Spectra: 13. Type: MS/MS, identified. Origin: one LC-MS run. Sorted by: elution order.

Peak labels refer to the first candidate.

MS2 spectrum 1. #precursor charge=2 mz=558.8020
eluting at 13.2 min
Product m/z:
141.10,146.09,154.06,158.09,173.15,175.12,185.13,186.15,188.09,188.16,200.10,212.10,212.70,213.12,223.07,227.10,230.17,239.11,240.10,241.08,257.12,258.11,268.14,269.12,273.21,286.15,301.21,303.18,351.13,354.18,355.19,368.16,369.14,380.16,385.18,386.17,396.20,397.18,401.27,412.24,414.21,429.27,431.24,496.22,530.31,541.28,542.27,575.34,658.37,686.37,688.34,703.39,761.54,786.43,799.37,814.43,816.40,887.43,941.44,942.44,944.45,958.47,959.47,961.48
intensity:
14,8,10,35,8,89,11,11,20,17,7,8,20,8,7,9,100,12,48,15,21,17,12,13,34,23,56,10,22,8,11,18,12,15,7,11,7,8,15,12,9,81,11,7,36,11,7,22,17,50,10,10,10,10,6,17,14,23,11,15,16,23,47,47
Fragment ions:
ion	m/z
y1 +R	175.12
y2 +Q	303.18
y3 +Q	431.24
y5 +EQ	688.34
y6 +Q	816.40
b1 +[TMT6plex]-A	301.21
b2 +Q	429.27
b4 +EQ	686.37
b5 +Q	814.43
y1-NH3	158.09
y2-NH3	286.15
y3-NH3	414.21
y4-NH3	542.27
y6-NH3	799.37
b2-NH3	412.24
b3-NH3	541.28
a1	273.21
a2	401.27
a3	530.31
a4	658.37
a5	786.43
QE-H2O internal	240.10
QQ internal	257.12
QE internal	258.11
QEQ-H2O internal	368.16
QQQ internal	385.18
QEQ internal	386.17
whole tag	230.17
Assignment: [TMT6plex]-AQEQQQR
Confidence: probable
Backbone bonds with an ion: 5 of 6
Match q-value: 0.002

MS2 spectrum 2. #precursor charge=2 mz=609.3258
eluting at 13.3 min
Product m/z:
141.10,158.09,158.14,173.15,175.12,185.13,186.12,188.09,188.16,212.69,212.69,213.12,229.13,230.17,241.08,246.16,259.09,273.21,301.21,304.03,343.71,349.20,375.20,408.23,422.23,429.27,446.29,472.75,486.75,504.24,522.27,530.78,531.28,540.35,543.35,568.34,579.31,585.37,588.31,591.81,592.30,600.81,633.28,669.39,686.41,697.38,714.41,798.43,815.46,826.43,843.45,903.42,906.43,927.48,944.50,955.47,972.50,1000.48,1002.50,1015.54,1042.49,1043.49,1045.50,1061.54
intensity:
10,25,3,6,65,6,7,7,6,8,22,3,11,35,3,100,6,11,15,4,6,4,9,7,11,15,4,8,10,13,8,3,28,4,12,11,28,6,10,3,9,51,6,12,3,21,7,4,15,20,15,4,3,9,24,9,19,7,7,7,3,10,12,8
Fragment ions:
ion	m/z
y1 +R	175.12
y2 +A	246.16
y3 +E	375.20
y4 +E	504.24
y5 +E	633.28
b1 +[TMT6plex]-A	301.21
b2 +Q	429.27
b3 +R	585.37
b4 +E	714.41
b5 +E	843.45
b5(2+)	422.23
b6 +E	972.50
b6(2+)	486.75
b7(2+) +A	522.27
y1-NH3	158.09
y2-NH3	229.13
b3-NH3	568.34
b4-NH3	697.38
b4-NH3(2+)	349.20
b5-NH3	826.43
b6-NH3	955.47
a1	273.21
a4	686.41
a5	815.46
a6	944.50
precursor-NH3(2+)	600.81
EE-H2O internal	241.08
EE internal	259.09
whole tag	230.17
Assignment: [TMT6plex]-AQREEEAR
Confidence: confident
Backbone bonds with an ion: 7 of 7
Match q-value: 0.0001

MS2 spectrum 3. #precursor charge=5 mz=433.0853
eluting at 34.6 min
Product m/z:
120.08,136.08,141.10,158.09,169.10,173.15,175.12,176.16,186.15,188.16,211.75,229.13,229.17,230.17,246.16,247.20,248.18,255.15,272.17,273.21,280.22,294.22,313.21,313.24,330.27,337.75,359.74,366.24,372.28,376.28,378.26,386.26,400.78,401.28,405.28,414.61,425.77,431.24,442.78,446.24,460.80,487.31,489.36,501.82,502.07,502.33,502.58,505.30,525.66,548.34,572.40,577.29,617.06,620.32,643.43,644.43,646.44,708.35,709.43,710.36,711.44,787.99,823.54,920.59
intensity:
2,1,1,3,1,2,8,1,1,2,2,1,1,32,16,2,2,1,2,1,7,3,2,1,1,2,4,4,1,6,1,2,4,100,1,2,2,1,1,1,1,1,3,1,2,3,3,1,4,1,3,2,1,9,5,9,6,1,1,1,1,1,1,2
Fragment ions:
ion	m/z
y1 +R	175.12
y2 +P	272.17
y5 +PPK[TMT6plex]	823.54
y6 +P	920.59
y6(2+)	460.80
y10(2+)	787.99
y10(3+)	525.66
b1(2+) +[TMT6plex]-K[TMT6plex]	294.22
b3(2+) +PA	378.26
b4(2+) +E	442.78
b5(3+) +K[TMT6plex]	414.61
y1-NH3	158.09
y2-NH3	255.15
whole tag	230.17
Assignment: [TMT6plex]-K[TMT6plex]PAEK[TMT6plex]PPPK[TMT6plex]PR
Confidence: probable
Backbone bonds with an ion: 7 of 10
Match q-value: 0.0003

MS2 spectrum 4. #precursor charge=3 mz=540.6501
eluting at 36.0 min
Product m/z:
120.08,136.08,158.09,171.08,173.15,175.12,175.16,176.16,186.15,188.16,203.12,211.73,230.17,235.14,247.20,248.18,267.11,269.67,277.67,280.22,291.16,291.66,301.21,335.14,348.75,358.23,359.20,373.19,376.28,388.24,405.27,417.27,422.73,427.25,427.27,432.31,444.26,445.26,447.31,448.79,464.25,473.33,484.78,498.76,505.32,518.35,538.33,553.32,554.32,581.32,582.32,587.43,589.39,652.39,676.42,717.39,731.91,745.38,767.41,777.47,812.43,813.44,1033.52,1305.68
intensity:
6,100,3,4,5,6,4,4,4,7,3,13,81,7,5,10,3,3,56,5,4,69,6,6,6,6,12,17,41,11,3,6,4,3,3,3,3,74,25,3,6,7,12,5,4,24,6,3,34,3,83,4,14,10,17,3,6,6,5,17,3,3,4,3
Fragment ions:
ion	m/z
y1 +K[TMT6plex]	376.28
y2 +E	505.32
y3 +F	652.39
y4 +D	767.41
y6 +HE	1033.52
b1 +[TMT6plex]-K[TMT6plex]	587.43
b3(2+) +HE	427.27
b4(2+) +D	484.78
immonium F	120.08
whole tag	230.17
Assignment: [TMT6plex]-K[TMT6plex]HEDFEK[TMT6plex]
Confidence: probable
Backbone bonds with an ion: 5 of 6
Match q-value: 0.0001

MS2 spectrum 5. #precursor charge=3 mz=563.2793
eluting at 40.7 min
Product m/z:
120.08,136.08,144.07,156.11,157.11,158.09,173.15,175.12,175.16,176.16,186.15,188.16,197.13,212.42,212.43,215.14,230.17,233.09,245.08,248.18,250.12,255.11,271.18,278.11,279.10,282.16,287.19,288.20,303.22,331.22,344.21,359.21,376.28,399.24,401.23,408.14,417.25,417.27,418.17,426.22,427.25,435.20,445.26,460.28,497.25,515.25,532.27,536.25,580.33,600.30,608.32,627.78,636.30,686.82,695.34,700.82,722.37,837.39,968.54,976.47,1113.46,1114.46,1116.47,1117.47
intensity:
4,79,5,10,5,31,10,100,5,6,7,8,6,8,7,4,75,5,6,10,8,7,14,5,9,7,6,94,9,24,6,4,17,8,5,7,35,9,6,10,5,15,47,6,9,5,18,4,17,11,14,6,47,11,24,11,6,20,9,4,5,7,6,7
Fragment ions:
ion	m/z
y1 +R	175.12
y2 +I	288.20
y3 +E	417.25
y4 +D	532.27
y5 +Y	695.34
y6(2+) +R	426.22
b1 +[TMT6plex]-T	331.22
b2 +N	445.26
b3 +Y	608.32
b4 +N	722.37
b5 +D	837.39
b6(2+) +R	497.25
b8(2+) +YD	636.30
b9(2+) +E	700.82
y1-H2O	157.11
y1-NH3	158.09
y2-NH3	271.18
y3-H2O	399.24
y4-NH3	515.25
b2-H2O	427.25
b6-NH3	976.47
b8-NH3(2+)	627.78
a1	303.22
a2	417.27
a3	580.33
DE internal	245.08
NY-CO internal	250.12
NY internal	278.11
YD internal	279.10
YDE internal	408.14
DRY internal	435.20
immonium Y	136.08
whole tag	230.17
Assignment: [TMT6plex]-TNYNDRYDEIR
Confidence: confident
Backbone bonds with an ion: 10 of 10
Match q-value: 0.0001

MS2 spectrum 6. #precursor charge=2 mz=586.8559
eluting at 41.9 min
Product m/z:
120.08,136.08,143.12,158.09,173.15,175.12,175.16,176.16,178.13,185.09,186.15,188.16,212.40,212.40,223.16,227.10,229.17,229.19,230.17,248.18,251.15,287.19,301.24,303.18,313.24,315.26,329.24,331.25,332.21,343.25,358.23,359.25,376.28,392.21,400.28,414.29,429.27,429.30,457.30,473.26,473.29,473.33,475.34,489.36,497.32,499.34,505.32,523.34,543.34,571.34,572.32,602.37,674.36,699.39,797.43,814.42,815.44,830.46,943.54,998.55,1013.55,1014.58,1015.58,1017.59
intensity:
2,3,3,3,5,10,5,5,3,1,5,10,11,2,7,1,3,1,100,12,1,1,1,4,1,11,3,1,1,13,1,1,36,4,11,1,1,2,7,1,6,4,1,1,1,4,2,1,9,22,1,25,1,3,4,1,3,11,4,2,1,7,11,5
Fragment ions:
ion	m/z
y1 +K[TMT6plex]	376.28
y2 +E	505.32
y3 +P	602.37
y6 +GGN	830.46
b1 +[TMT6plex]-L	343.25
b2 +G	400.28
b3 +G	457.30
b4 +N	571.34
b6 +PE	797.43
y1-NH3	359.25
y4-NH3	699.39
a1	315.26
a3	429.30
a4	543.34
whole tag	230.17
Assignment: [TMT6plex]-LGGNPEK[TMT6plex]
Confidence: confident
Backbone bonds with an ion: 6 of 6
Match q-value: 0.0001

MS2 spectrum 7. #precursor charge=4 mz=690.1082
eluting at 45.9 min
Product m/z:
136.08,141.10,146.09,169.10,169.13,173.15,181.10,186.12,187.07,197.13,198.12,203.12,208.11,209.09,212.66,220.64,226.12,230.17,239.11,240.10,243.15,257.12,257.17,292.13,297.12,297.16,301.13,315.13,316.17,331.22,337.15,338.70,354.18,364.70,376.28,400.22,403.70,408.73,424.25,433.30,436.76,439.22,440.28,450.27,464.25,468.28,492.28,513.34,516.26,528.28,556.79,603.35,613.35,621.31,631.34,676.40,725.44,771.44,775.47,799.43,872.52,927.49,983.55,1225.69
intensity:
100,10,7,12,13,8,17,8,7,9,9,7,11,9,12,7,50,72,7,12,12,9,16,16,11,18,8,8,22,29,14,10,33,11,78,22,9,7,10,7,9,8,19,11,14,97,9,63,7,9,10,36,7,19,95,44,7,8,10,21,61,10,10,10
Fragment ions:
ion	m/z
y1 +K[TMT6plex]	376.28
y2 +H	513.34
y2(2+)	257.17
y3 +Y	676.40
y3(2+)	338.70
y4 +V	775.47
y5 +P	872.52
y5(2+)	436.76
y8 +PQQ	1225.69
y8(2+)	613.35
b1 +[TMT6plex]-T	331.22
b2 +H	468.28
b3 +Y	631.34
b3(2+)	316.17
b4(2+) +P	364.70
b5 +A	799.43
b5(2+)	400.22
b6 +Q	927.49
b6(2+)	464.25
b7(2+) +Q	528.28
b8(2+) +G	556.79
b9(2+) +E	621.31
y6-NH3	983.55
y6-NH3(2+)	492.28
b2-H2O	450.27
a2	440.28
a3	603.35
a5	771.44
PA-CO internal	141.10
PA internal	169.10
PV-CO internal	169.13
GE internal	187.07
PV internal	197.13
QP-CO internal	198.12
QP internal	226.12
QQ internal	257.12
YQ internal	292.13
QGE-H2O internal	297.12
PAQ internal	297.16
HY internal	301.13
QGE internal	315.13
QPQ internal	354.18
immonium Y	136.08
whole tag	230.17
Assignment: [TMT6plex]-THYPAQQGEYQPQQPVYHK[TMT6plex]
Confidence: confident
Backbone bonds with an ion: 15 of 18
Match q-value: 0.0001

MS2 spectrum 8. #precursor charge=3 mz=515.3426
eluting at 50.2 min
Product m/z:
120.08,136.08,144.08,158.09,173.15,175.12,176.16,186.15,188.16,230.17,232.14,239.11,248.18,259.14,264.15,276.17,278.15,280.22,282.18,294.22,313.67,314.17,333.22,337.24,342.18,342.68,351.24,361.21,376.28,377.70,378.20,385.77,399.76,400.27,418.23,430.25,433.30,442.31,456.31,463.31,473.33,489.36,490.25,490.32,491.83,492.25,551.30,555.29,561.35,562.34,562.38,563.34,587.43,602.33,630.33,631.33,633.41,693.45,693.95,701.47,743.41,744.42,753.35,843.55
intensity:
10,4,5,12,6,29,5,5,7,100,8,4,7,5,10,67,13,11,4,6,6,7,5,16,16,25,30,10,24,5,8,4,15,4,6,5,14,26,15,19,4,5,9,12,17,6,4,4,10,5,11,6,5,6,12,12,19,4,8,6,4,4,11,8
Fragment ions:
ion	m/z
y1 +K[TMT6plex]	376.28
y2 +S	463.31
y3 +V	562.38
y4 +A	633.41
y6 +PL	843.55
b1 +[TMT6plex]-K[TMT6plex]	587.43
b1(2+)	294.22
b2 +N	701.47
b2(2+)	351.24
b3(2+) +P	399.76
b4(2+) +L	456.31
b5(2+) +A	491.83
PLA internal	282.18
whole tag	230.17
Assignment: [TMT6plex]-K[TMT6plex]NPLAVSK[TMT6plex]
Confidence: confident
Backbone bonds with an ion: 7 of 7
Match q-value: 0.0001

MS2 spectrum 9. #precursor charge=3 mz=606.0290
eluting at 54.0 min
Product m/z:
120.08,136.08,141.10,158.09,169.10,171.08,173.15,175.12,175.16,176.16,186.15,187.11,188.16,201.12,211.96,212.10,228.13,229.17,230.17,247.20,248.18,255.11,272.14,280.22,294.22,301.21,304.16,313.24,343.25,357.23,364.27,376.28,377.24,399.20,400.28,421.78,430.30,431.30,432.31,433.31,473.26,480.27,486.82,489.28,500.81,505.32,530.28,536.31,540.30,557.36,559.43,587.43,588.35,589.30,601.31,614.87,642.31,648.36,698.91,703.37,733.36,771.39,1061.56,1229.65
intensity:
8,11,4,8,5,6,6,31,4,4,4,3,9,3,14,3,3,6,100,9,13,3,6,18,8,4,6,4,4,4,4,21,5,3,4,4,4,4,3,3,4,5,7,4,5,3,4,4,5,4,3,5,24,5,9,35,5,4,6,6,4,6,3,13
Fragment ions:
ion	m/z
y1 +R	175.12
y4 +SLN	489.28
y5 +V	588.35
y6 +D	703.37
y10	1061.56
y12 +PA	1229.65
b1 +[TMT6plex]-K[TMT6plex]	587.43
b1(2+)	294.22
b4(2+) +PAS	421.78
b6(2+) +GT	500.81
b7(2+) +L	557.36
b8(2+) +D	614.87
y1-NH3	158.09
y2-NH3	272.14
b10-H2O(2+)	698.91
a1	559.43
whole tag	230.17
Assignment: [TMT6plex]-K[TMT6plex]PASGTLDVSLNR
Confidence: confident
Backbone bonds with an ion: 8 of 12
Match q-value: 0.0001

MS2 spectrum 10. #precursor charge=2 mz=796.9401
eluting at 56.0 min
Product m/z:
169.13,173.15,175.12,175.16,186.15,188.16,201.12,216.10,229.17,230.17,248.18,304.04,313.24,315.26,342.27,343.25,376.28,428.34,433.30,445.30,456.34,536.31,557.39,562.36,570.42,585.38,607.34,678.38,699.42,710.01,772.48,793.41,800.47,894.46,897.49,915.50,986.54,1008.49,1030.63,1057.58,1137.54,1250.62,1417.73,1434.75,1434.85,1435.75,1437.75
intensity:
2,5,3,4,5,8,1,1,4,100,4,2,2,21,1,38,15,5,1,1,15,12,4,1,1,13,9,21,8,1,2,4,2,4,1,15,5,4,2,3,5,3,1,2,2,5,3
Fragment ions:
ion	m/z
y1 +K[TMT6plex]	376.28
y2 +C[Carbamidomethyl]	536.31
y3 +A	607.34
y4 +A	678.38
y5 +D	793.41
y6 +T	894.46
y7 +N	1008.49
y8 +E	1137.54
y9 +I	1250.62
b1 +[TMT6plex]-L	343.25
b2 +I	456.34
b3 +E	585.38
b4 +N	699.42
b5 +T	800.47
b6 +D	915.50
b7 +A	986.54
b8 +A	1057.58
b6-H2O	897.49
a1	315.26
a2	428.34
a3	557.39
a5	772.48
NT internal	216.10
whole tag	230.17
Assignment: [TMT6plex]-LIENTDAAC[Carbamidomethyl]K[TMT6plex]
Confidence: confident
Backbone bonds with an ion: 9 of 9
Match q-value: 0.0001

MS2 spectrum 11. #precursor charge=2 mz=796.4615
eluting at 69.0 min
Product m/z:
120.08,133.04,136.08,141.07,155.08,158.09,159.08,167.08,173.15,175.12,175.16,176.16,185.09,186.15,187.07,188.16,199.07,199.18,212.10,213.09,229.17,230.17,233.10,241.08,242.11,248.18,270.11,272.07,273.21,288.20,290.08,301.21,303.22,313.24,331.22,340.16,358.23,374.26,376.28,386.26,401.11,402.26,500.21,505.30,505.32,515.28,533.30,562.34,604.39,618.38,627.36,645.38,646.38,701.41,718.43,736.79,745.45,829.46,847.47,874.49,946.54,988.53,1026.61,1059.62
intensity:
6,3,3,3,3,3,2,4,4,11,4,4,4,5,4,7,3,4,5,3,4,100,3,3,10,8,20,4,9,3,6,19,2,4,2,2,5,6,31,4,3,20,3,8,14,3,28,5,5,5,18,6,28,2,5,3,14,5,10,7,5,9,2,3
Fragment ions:
ion	m/z
y1 +K[TMT6plex]	376.28
y2 +E	505.32
y3 +V	604.39
y4 +N	718.43
y5 +E	847.47
y6 +V	946.54
y7 +L	1059.62
b1 +[TMT6plex]-A	301.21
b2 +T	402.26
b3 +M	533.30
b4 +L	646.38
b5 +V	745.45
b6 +E	874.49
b7 +N	988.53
y4-NH3	701.41
y5-H2O	829.46
b3-H2O	515.28
a1	273.21
a2	374.26
a3	505.30
a4	618.38
TM internal	233.10
whole tag	230.17
Assignment: [TMT6plex]-ATMLVENVEK[TMT6plex]
Confidence: confident
Backbone bonds with an ion: 9 of 9
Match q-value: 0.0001

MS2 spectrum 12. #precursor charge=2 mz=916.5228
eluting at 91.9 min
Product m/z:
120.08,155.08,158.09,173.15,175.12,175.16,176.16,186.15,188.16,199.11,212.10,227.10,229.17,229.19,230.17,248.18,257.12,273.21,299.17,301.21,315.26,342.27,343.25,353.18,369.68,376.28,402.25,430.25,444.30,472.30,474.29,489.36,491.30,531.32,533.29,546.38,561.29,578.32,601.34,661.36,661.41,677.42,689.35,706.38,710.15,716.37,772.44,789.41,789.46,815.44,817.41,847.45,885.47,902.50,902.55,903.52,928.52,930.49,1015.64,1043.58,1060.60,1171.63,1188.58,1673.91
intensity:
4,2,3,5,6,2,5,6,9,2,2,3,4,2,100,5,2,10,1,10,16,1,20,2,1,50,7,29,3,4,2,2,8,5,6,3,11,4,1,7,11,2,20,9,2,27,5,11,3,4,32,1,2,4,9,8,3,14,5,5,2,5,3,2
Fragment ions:
ion	m/z
y1 +K[TMT6plex]	376.28
y2 +D	491.30
y4 +GL	661.41
y5 +Q	789.46
y6 +L	902.55
y7 +I	1015.64
b1 +[TMT6plex]-A	301.21
b2 +E	430.25
b3 +M	561.29
b4 +Q	689.35
b5 +Q	817.41
b6 +I	930.49
b7 +L	1043.58
b8 +Q	1171.63
y5-NH3	772.44
a1	273.21
a2	402.25
a3	533.29
a4	661.36
a5	789.41
a6	902.50
QQ internal	257.12
LQG internal	299.17
whole tag	230.17
Assignment: [TMT6plex]-AEMQQILQGLDK[TMT6plex]
Confidence: confident
Backbone bonds with an ion: 10 of 11
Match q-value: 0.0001

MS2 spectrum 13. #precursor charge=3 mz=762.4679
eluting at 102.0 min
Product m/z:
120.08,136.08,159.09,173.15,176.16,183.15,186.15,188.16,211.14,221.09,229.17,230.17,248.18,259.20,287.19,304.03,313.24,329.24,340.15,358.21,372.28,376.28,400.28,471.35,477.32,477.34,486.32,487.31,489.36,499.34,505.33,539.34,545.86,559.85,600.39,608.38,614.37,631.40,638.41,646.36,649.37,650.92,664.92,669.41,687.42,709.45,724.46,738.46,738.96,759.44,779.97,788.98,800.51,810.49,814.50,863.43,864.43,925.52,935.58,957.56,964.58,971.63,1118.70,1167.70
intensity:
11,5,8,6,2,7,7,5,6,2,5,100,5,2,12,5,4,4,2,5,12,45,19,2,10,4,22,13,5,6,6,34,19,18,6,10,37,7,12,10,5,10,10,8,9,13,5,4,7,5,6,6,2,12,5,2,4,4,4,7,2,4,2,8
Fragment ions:
ion	m/z
y1 +K[TMT6plex]	376.28
y2 +Y	539.34
y3 +V	638.41
y4 +A	709.45
y5 +T	810.49
y6 +F	957.56
y8 +PL	1167.70
b1 +[TMT6plex]-G	287.19
b2 +L	400.28
b3 +V	499.34
b4 +D	614.37
b5 +K[TMT6plex]	971.63
b5(2+)	486.32
b6 +F	1118.70
b6(2+)	559.85
b7(2+) +P	608.38
b8(2+) +L	664.92
b9(2+) +F	738.46
b10(2+) +T	788.98
y9-NH3(2+)	649.37
b10-H2O(2+)	779.97
a1	259.20
a2	372.28
a3	471.35
PL-CO internal	183.15
PL internal	211.14
FPL internal	358.21
K[TMT6plex]F-CO internal	477.34
K[TMT6plex]F internal	505.33
immonium F	120.08
immonium Y	136.08
whole tag	230.17
b9(2+) iso1	738.96
Assignment: [TMT6plex]-GLVDK[TMT6plex]FPLFTAVYK[TMT6plex]
Confidence: confident
Backbone bonds with an ion: 13 of 13
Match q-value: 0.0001

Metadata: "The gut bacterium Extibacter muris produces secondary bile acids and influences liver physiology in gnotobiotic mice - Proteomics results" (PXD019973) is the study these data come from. The sample originates from Mus musculus. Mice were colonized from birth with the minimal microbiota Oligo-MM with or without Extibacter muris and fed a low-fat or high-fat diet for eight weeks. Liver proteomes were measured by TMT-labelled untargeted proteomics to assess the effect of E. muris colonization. Recorded for this sample: material: liver. Proteolytic enzyme: trypsin. Instrument for these spectra: Q Exactive HF.